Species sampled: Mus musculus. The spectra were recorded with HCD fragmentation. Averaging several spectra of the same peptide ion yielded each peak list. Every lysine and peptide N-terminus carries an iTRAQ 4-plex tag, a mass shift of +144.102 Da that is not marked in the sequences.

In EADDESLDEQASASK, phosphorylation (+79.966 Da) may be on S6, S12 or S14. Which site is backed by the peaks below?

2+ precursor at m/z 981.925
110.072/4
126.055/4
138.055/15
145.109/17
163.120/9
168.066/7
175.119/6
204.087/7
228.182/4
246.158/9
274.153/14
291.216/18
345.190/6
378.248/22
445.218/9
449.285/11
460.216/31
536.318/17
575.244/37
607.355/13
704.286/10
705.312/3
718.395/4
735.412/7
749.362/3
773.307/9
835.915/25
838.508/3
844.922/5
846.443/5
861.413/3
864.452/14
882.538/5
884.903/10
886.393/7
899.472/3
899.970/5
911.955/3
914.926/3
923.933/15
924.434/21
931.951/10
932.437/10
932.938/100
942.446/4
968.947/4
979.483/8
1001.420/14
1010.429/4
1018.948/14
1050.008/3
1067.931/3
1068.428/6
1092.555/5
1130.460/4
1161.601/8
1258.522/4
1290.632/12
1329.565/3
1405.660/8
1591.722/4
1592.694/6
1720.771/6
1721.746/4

The site is S6, and the peptide is written EADDES(ph)LDEQASASK. The observation of y(4) at 536.318, y(5) at 607.355 and y(7) at 864.452 is consistent with S6 and inconsistent with S12. A modification at S6 accounts for y(2) at 378.248, y(4) at 536.318 and y(7) at 864.452, whereas one at S14 does not.

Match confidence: near certain, 99%
Peak labels: y(1) 291.22 | y(2) 378.25 | y(3) 449.29 | y(4) 536.32 | y(5) 607.36 | y(6) 735.41 | y(7) 864.45 | y(8) 979.48 | b(1) 274.15 | b(2) 345.19 | b(3) 460.22 | b(4) 575.24 | b(5) 704.29 | y(7)-H2O 846.44 | y(11)-H3PO4 1290.63 | y(12)-H3PO4 1405.66 | y(14)-H3PO4 1591.72 | b(6)-H3PO4 773.31 | b(7)-H3PO4 886.39 | b(8)-H3PO4 1001.42 | b(9)-H3PO4 1130.46 | b(10)-H3PO4 1258.52 | b(11)-H3PO4 1329.57 | a(1) 246.16 | precursor-H3PO4²⁺ 932.94 | whole tag 145.11